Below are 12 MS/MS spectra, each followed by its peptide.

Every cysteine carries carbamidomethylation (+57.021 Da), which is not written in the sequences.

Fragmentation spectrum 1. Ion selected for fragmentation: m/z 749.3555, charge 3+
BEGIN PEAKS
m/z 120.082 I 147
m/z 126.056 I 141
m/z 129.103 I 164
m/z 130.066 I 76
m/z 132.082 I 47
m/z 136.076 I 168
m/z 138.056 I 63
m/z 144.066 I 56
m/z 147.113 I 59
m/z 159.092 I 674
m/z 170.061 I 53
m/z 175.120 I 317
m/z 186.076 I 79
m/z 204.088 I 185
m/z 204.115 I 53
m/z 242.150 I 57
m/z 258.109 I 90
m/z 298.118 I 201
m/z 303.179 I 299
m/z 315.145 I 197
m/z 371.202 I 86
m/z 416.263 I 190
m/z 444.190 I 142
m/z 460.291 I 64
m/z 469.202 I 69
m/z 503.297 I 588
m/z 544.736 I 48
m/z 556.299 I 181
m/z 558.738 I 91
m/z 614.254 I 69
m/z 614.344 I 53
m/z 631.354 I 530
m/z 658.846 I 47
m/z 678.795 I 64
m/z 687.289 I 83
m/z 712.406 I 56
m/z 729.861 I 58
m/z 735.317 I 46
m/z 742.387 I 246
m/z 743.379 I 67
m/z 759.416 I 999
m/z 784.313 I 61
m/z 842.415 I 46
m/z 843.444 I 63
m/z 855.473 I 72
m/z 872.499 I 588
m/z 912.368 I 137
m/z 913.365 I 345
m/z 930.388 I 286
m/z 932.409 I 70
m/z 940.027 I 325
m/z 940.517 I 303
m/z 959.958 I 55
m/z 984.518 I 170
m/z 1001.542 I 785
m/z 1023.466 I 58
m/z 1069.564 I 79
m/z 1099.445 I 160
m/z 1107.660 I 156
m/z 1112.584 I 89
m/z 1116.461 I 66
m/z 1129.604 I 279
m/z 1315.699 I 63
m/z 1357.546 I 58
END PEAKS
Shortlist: {"QNKDDEAEWQELQQSIQR via the M+1 peak": 0.90}
Formula: C93H145N29O36
Precursor neutral mass: 2245.045 Da (M+1 peak)
Peaks accounted for: y1 (175.12) | y2 (303.18) | y3 (416.26) | y4 (503.30) | y5 (631.35) | y6 (759.42) | y7 (872.50) | y8 (1001.54) | y9 (1129.60) | b3 (371.20) | b8 (930.39) | b9 (1116.46) | b9^2+ (558.74) | b11^2+ (687.29) | y6-NH3 (742.39) | y7-NH3 (855.47) | y8-NH3 (984.52) | y9-NH3 (1112.58) | y9-H2O^2+ (556.30) | b4-NH3 (469.20) | b7-NH3 (784.31) | b8-H2O (912.37) | b8-NH3 (913.37) | b9-NH3 (1099.45) | b10-NH3^2+ (614.25) | b12-NH3^2+ (735.32) | int(LQ) (242.15) | int(QE) (258.11) | int(WQ) (315.15) | int(EWQ) (444.19) | imm. W (159.09)

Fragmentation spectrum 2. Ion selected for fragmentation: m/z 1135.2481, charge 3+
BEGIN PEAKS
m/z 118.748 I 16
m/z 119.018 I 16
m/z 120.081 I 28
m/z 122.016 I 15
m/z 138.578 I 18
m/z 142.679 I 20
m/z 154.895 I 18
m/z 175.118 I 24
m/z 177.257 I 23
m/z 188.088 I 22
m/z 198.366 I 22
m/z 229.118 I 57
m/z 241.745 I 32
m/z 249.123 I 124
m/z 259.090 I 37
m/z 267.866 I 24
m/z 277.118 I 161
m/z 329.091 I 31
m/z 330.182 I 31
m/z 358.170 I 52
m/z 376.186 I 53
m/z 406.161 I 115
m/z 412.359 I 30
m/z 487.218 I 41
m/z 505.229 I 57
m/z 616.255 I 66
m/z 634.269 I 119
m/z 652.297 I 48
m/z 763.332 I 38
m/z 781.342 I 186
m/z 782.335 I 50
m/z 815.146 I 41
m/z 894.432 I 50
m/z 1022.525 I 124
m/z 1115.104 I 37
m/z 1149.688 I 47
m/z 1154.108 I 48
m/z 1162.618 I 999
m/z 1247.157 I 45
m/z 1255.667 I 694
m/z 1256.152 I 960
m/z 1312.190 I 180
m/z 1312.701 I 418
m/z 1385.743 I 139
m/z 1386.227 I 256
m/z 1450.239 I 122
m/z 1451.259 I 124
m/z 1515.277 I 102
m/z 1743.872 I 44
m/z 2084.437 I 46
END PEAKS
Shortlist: {"EFVEEFIWPAIQSSALYEDRYLLGTSLAR": 0.90}
Formula: C158H235N37O47
Precursor neutral mass: 3402.722 Da
Peaks accounted for: y1 (175.12) | y10 (1149.69) | y21^2+ (1162.62) | y22^2+ (1255.67) | y23^2+ (1312.19) | y24^2+ (1385.74) | y25^2+ (1450.24) | b2 (277.12) | b3 (376.19) | b4 (505.23) | b5 (634.27) | b6 (781.34) | b7 (894.43) | y21-NH3^2+ (1154.11) | y22-NH3^2+ (1247.16) | b3-H2O (358.17) | b4-H2O (487.22) | b5-H2O (616.26) | b6-H2O (763.33) | a2 (249.12) | int(VE) (229.12) | int(EEF) (406.16) | imm. F (120.08) | y23^2+ iso1 (1312.70)

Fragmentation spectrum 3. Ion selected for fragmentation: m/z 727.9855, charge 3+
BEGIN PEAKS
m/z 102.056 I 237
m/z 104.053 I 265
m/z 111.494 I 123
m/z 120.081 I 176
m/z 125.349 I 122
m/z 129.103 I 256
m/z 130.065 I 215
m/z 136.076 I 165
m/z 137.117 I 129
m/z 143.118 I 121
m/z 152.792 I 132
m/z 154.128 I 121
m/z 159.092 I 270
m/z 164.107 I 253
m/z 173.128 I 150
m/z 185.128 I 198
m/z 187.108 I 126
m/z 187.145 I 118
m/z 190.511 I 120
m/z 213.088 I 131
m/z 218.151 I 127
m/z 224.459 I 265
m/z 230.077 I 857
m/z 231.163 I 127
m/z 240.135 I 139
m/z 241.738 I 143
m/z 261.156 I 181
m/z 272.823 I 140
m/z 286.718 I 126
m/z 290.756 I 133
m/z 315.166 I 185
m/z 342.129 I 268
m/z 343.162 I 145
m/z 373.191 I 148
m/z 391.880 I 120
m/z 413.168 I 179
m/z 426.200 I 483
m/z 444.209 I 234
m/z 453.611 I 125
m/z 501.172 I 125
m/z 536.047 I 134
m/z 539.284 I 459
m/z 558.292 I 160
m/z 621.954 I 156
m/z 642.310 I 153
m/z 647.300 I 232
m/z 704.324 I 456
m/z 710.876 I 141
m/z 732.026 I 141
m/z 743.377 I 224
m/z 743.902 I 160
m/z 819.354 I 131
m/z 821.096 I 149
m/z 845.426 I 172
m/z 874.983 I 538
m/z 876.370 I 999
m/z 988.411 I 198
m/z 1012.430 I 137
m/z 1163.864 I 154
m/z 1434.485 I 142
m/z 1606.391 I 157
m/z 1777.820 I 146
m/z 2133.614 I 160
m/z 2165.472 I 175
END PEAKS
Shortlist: {"DNLTLWTSDMQGDGEEQNK via the M+1 peak": 0.90}
Formula: C89H137N25O37S
Precursor neutral mass: 2180.935 Da (M+1 peak)
Peaks accounted for: y2 (261.16) | y5 (647.30) | y6 (704.32) | y7 (819.35) | y8 (876.37) | b2 (230.08) | b3 (343.16) | b4 (444.21) | b6 (743.38) | y1-H2O (129.10) | b4-H2O (426.20) | b5-H2O (539.28) | a3 (315.17) | imm. E (102.06) | imm. M (104.05) | imm. W (159.09)

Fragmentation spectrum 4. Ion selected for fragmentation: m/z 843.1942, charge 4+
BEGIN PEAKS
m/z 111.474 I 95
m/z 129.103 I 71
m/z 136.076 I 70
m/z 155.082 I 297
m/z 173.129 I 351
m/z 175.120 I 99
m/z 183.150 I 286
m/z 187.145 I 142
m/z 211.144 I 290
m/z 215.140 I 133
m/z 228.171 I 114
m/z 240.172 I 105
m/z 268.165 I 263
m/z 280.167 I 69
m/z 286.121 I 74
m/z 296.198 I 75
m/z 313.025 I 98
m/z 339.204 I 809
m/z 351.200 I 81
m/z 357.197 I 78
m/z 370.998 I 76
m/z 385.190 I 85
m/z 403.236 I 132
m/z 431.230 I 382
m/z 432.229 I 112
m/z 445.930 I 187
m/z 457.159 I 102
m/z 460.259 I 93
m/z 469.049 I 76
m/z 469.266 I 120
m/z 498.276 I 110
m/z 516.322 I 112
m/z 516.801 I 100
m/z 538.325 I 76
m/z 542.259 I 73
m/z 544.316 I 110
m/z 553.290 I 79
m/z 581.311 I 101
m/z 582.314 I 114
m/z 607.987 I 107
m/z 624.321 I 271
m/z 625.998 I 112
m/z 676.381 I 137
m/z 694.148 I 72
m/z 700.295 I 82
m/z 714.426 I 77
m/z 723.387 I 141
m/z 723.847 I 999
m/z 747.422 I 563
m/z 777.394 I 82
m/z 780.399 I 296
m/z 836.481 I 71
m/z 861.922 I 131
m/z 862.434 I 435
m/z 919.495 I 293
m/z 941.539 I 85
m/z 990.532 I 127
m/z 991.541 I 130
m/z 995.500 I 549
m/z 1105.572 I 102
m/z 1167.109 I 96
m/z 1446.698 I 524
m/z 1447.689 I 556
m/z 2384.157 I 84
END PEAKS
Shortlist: {"SLPLQPGMVITIEPGIYIPEDDKDAPEKFR via the M+1 peak": 0.90}
Formula: C153H242N36O47S
Precursor neutral mass: 3368.748 Da (M+1 peak)
Peaks accounted for: y1 (175.12) | y5 (676.38) | y6 (747.42) | y7 (862.43) | y8 (990.53) | y9 (1105.57) | y9^2+ (553.29) | y12 (1446.70) | y12^2+ (723.85) | y13^2+ (780.40) | y14^2+ (861.92) | y17^2+ (995.50) | y20^2+ (1167.11) | b3-H2O (280.17) | a2 (173.13) | int(PGI) (268.17) | int(PGM) (286.12) | int(PLQ) (339.20) | int(PGMV) (385.19) | int(PGIY) (431.23) | int(PEDD) (457.16) | int(PGMVI) (498.28) | int(PGIYI) (544.32) | int(PLQPGM) (624.32) | imm. Y (136.08) | y8 iso1 (991.54)

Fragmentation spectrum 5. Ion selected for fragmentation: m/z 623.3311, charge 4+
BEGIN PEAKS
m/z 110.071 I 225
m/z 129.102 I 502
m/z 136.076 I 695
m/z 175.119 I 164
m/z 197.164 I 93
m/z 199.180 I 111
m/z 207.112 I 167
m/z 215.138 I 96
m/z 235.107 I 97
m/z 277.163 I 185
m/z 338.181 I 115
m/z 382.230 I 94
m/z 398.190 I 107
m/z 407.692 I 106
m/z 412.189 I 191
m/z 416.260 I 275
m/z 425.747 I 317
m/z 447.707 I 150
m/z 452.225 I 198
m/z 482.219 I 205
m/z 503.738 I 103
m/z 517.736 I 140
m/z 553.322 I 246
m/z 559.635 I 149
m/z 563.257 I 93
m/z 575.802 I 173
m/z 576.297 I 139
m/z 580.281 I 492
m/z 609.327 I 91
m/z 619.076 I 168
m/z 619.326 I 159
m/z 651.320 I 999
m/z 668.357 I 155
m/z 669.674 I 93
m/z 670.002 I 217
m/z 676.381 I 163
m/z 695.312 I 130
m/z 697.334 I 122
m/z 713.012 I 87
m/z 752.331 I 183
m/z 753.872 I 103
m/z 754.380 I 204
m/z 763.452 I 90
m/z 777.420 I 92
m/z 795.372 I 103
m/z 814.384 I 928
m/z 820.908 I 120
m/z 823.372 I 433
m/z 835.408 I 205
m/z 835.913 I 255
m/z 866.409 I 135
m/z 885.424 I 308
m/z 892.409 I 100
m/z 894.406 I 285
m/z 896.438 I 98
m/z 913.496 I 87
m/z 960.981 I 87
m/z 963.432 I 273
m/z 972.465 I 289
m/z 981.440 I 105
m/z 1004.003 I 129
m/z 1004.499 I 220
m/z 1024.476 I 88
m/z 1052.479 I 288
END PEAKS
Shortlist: {"KLLESGADVNQGKGQDSPLHAVAR": 0.90}
Formula: C105H176N34O36
Precursor neutral mass: 2489.295 Da
Peaks accounted for: y1 (175.12) | y4 (416.26) | y5 (553.32) | y5^2+ (277.16) | y7 (763.45) | y7^2+ (382.23) | y8^2+ (425.75) | y11^2+ (575.80) | y13^2+ (668.36) | y16^3+ (559.64) | y20^2+ (1004.00) | y20^3+ (669.67) | b9 (913.50) | b16^2+ (820.91) | b19-NH3^2+ (960.98) | parent-NH3^4+ (619.08) | imm. H (110.07) | parent-NH3^4+ iso1 (619.33) | y20^2+ iso1 (1004.50)

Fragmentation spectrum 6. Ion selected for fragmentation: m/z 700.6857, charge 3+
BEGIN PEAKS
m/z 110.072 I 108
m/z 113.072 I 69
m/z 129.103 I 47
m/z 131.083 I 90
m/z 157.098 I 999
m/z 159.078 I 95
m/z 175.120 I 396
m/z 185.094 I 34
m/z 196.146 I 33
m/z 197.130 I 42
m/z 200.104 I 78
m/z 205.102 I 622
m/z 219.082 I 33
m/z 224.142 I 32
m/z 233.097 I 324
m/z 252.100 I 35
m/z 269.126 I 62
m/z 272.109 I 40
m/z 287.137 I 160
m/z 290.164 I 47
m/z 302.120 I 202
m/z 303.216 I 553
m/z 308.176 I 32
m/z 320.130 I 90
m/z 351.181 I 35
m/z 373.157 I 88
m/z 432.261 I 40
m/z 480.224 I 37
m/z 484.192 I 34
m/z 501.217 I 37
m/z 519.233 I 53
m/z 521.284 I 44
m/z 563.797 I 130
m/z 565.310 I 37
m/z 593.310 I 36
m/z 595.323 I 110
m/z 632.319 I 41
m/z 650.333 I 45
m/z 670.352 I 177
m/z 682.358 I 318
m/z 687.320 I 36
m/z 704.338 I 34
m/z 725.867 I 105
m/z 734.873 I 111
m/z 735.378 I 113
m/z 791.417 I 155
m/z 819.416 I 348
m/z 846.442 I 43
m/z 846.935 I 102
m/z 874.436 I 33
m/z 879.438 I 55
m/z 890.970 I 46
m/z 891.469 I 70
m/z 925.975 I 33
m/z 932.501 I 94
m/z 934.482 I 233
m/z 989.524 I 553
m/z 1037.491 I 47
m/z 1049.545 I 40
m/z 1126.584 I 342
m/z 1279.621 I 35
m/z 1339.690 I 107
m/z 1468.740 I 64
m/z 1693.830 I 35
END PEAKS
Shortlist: {"TMSAQIEGGVHGLHSYEKR": 0.99}
Formula: C89H142N28O29S
Precursor neutral mass: 2099.035 Da
Peaks accounted for: y1 (175.12) | y2 (303.22) | y3 (432.26) | y4 (595.32) | y5 (682.36) | y6 (819.42) | y7 (932.50) | y8 (989.52) | y9 (1126.58) | y9^2+ (563.80) | y12 (1339.69) | y12^2+ (670.35) | y13 (1468.74) | y13^2+ (734.87) | y14^2+ (791.42) | y16^2+ (890.97) | y17^2+ (934.48) | b2 (233.10) | b3 (320.13) | y13-H2O^2+ (725.87) | y15-H2O^2+ (846.44) | y15-NH3^2+ (846.94) | y17-NH3^2+ (925.98) | b3-H2O (302.12) | b4-H2O (373.16) | b5-H2O (501.22) | a2 (205.10) | int(GV-CO) (129.10) | int(SA-CO) (131.08) | int(GV) (157.10) | int(SA) (159.08) | int(AQ) (200.10) | int(MS) (219.08) | int(SAQ-H2O) (269.13) | int(SAQ) (287.14) | int(HGL) (308.18) | int(GGVH) (351.18) | imm. H (110.07) | y13^2+ iso1 (735.38) | y16^2+ iso1 (891.47)

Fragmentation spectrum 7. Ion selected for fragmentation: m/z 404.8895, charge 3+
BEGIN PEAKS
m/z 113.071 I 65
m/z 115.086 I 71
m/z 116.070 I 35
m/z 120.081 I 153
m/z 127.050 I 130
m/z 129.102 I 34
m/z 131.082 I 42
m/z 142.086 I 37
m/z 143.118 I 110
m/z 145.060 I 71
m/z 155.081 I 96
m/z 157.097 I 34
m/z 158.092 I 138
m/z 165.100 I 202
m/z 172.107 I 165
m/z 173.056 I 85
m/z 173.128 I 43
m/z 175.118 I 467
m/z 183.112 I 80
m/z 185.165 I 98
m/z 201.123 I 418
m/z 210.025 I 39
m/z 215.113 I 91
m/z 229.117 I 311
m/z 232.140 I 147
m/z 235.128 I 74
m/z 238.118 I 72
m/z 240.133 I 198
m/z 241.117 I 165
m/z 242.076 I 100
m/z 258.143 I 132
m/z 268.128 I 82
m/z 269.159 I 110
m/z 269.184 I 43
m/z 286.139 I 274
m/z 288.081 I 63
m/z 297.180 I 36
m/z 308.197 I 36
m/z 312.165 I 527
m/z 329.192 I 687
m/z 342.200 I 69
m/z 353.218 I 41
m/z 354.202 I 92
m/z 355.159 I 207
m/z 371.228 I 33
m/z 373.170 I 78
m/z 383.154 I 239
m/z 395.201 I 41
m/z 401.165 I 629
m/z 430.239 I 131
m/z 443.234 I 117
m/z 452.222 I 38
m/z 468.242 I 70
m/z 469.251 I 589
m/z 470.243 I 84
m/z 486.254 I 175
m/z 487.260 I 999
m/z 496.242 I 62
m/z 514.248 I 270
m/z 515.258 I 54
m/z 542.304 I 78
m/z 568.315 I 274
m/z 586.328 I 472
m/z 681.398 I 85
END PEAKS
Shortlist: {"N[Deamidated]GIDILVGTPGR": 0.99}
Formula: C52H89N15O18
Precursor neutral mass: 1211.647 Da
Peaks accounted for: y1 (175.12) | y2 (232.14) | y3 (329.19) | y3^2+ (165.10) | y4 (430.24) | y5 (487.26) | y6 (586.33) | b2 (173.06) | b3 (286.14) | b4 (401.17) | b5 (514.25) | y1-NH3 (158.09) | y2-NH3 (215.11) | y3-NH3 (312.17) | y5-H2O (469.25) | y5-H2O^2+ (235.13) | y6-H2O (568.32) | y7-H2O (681.40) | b3-H2O (268.13) | b4-H2O (383.15) | b5-H2O (496.24) | a2 (145.06) | a3 (258.14) | a4 (373.17) | a5 (486.25) | int(VG-CO) (129.10) | int(PG) (155.08) | int(VG) (157.10) | int(ID-CO) (201.12) | int(ID) (229.12) | int(IDI) (342.20) | int(LVGT) (371.23)

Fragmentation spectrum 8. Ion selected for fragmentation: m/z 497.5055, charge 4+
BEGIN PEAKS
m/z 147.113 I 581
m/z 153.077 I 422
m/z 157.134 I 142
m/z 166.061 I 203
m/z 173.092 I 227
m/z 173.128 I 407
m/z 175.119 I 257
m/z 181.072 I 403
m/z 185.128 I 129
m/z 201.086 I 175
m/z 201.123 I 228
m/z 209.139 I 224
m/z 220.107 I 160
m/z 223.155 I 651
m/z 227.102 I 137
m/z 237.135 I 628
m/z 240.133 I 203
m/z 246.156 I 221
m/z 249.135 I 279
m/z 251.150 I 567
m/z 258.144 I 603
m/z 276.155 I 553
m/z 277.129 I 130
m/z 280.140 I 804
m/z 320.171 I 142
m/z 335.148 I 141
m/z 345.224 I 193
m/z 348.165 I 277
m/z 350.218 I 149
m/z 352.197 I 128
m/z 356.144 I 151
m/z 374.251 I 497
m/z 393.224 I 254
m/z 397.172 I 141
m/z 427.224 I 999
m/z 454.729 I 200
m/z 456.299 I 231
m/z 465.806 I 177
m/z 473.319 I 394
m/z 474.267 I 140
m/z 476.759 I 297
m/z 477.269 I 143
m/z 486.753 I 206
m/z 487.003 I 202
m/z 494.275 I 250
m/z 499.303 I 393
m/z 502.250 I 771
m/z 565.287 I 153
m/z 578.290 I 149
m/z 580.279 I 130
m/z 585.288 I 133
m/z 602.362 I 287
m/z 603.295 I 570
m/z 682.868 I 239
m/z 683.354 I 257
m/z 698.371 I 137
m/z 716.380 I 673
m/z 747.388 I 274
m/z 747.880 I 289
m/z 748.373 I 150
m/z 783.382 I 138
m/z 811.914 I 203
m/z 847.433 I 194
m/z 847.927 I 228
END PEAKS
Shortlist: {"[Carbamyl]-HIAEEADRKYEEVARK": 0.99}
Formula: C84H135N27O29
Precursor neutral mass: 1985.993 Da
Peaks accounted for: y1 (147.11) | y3 (374.25) | y4 (473.32) | y5 (602.36) | y11^2+ (682.87) | y12^2+ (747.39) | y13^2+ (811.91) | y14^2+ (847.43) | y14^3+ (565.29) | b1 (181.07) | a1 (153.08)

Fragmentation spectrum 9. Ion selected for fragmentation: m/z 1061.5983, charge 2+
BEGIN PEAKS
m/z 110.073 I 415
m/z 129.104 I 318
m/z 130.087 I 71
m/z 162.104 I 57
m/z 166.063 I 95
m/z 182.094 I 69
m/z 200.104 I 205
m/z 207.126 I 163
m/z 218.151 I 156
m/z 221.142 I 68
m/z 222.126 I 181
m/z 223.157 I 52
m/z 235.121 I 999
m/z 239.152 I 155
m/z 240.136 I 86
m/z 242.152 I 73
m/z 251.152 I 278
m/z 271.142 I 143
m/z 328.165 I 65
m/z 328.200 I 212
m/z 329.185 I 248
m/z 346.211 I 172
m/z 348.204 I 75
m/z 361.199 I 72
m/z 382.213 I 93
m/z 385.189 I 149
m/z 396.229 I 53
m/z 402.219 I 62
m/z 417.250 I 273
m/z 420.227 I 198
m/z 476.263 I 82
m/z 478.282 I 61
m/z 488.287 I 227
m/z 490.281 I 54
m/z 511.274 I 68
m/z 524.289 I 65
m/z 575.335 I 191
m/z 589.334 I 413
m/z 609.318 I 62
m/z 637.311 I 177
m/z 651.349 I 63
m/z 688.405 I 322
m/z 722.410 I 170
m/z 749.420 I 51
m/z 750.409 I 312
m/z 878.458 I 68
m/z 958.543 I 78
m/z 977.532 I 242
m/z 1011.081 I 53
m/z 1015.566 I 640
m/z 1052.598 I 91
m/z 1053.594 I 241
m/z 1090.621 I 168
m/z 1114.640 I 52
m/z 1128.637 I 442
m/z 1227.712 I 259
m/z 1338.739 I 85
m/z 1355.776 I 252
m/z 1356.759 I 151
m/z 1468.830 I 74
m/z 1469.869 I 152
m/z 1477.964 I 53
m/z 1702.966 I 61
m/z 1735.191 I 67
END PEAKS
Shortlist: {"QKYPHLQVIGGNVVTAAQAK": 0.99}
Formula: C95H156N28O27
Precursor neutral mass: 2121.182 Da
Peaks accounted for: y2 (218.15) | y3 (346.21) | y4 (417.25) | y5 (488.29) | y6 (589.33) | y7 (688.41) | y10 (958.54) | y11 (1015.57) | y12 (1128.64) | y13 (1227.71) | y14 (1355.78) | y17 (1702.97) | b3 (420.23) | y1-H2O (129.10) | y1-NH3 (130.09) | y3-H2O (328.20) | y3-NH3 (329.19) | y14-NH3 (1338.74) | b2-H2O (239.15) | b2-NH3 (240.14) | b3-H2O (402.22) | b5-NH3 (637.31) | b6-H2O (749.42) | b6-NH3 (750.41) | b7-NH3 (878.46) | b8-NH3 (977.53) | b9-NH3 (1090.62) | parent-H2O^2+ (1052.60) | int(AQ) (200.10) | int(PH-CO) (207.13) | int(HL-CO) (223.16) | int(PH) (235.12) | int(LQ) (242.15) | int(HL) (251.15) | int(GNV) (271.14) | int(GGNV) (328.17) | int(PHL) (348.20) | int(PHLQ) (476.26) | int(HLQV) (478.28) | int(YPHL) (511.27) | int(PHLQV) (575.34) | imm. H (110.07)

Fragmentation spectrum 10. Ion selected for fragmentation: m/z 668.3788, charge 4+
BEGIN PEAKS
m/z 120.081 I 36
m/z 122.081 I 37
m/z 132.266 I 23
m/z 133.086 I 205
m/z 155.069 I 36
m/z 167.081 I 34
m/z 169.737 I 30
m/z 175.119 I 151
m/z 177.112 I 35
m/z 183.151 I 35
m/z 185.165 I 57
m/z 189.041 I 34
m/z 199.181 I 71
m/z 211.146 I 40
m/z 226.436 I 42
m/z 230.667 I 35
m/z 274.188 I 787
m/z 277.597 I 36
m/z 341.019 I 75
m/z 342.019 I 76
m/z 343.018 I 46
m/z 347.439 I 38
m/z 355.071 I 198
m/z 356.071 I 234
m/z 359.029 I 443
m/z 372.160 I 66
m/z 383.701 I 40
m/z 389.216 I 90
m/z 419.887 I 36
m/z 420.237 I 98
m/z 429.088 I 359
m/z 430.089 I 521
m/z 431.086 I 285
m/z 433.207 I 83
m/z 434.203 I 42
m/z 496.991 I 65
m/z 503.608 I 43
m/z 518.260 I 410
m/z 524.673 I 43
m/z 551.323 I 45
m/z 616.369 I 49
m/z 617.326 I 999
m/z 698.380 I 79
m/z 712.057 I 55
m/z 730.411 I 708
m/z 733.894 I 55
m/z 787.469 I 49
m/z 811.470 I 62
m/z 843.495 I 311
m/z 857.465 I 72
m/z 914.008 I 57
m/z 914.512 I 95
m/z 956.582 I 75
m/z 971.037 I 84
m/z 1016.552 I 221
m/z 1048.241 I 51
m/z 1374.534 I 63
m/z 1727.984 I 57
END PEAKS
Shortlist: {"TKQPHDPLVPLSASIELILVEDVR via the M+1 peak": 0.90}
Formula: C120H201N31O37
Precursor neutral mass: 2669.486 Da (M+1 peak)
Peaks accounted for: y1 (175.12) | y2 (274.19) | y3 (389.22) | y4 (518.26) | y5 (617.33) | y6 (730.41) | y7 (843.50) | y8 (956.58) | b9 (1016.55) | b16^2+ (857.47) | b17^2+ (914.01) | int(PL-CO) (183.15) | int(PL) (211.15) | b17^2+ iso1 (914.51)

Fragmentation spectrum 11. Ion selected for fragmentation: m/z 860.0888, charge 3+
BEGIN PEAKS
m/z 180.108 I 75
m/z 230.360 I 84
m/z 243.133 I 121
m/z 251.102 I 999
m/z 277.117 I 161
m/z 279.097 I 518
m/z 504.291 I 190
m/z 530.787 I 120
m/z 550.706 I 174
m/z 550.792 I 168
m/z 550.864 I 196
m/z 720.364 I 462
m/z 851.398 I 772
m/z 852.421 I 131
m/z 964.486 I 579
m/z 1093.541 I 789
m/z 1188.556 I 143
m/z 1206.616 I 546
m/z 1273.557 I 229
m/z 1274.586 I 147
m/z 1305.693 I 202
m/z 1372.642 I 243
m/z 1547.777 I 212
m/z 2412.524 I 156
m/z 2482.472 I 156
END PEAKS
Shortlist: {"DYFEQYGKIEVIEIMTDRGSGK": 0.90}
Formula: C114H176N28O38S
Precursor neutral mass: 2577.245 Da
Peaks accounted for: y5 (504.29) | y7 (720.36) | y8 (851.40) | y9 (964.49) | y10 (1093.54) | y11 (1206.62) | y12 (1305.69) | b2 (279.10) | b10 (1273.56) | b11 (1372.64) | a2 (251.10) | int(IE) (243.13) | int(FE) (277.12)

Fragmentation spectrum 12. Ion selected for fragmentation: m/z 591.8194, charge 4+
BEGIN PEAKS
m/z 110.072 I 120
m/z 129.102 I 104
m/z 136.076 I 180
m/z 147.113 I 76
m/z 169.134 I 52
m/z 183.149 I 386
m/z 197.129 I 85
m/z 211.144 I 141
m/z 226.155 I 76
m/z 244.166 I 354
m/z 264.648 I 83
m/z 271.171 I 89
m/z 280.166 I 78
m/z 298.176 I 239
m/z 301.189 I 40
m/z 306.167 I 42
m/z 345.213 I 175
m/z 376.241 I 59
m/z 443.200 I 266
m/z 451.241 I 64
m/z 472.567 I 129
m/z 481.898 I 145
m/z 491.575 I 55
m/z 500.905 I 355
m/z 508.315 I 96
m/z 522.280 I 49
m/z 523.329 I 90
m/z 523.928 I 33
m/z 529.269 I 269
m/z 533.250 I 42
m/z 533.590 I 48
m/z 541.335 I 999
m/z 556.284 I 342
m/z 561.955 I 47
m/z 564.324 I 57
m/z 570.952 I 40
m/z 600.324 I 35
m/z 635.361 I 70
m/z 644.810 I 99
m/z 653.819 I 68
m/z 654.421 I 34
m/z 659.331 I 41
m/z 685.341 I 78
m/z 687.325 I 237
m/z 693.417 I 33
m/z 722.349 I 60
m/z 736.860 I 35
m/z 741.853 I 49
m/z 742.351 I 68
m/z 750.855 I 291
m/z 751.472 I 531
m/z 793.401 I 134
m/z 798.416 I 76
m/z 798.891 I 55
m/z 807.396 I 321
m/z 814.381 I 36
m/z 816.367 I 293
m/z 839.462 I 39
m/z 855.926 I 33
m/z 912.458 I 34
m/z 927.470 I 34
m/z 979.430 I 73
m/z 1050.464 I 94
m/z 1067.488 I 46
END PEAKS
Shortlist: {"GRNDLMEYAKQHGIPIPVTPK": 0.99}
Formula: C105H170N30O30S
Precursor neutral mass: 2363.248 Da
Peaks accounted for: y1 (147.11) | y2 (244.17) | y3 (345.21) | y5 (541.34) | y5^2+ (271.17) | y6 (654.42) | y7 (751.47) | y7^2+ (376.24) | y13^2+ (693.42) | b4 (443.20) | b5 (556.28) | b6 (687.33) | b7 (816.37) | b8 (979.43) | b9 (1050.46) | b11^2+ (653.82) | b12^2+ (722.35) | b12^3+ (481.90) | b13^2+ (750.86) | b13^3+ (500.91) | b14^2+ (807.40) | b15^2+ (855.93) | b15^3+ (570.95) | b16^2+ (912.46) | y1-H2O (129.10) | y2-H2O (226.16) | y5-H2O (523.33) | b11-H2O^2+ (644.81) | b13-H2O^2+ (741.85) | b14-NH3^2+ (798.89) | a6 (659.33) | int(PV-CO) (169.13) | int(IP-CO) (183.15) | int(PV) (197.13) | int(IP) (211.14) | int(PVT-H2O) (280.17) | int(PVT) (298.18) | int(KQHG) (451.24) | int(PIPVT) (508.32) | imm. H (110.07) | imm. Y (136.08) | b13-H2O^2+ iso1 (742.35)

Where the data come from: This one is from Homo sapiens. The protease used was trypsin. Peptides were fragmented with HCD.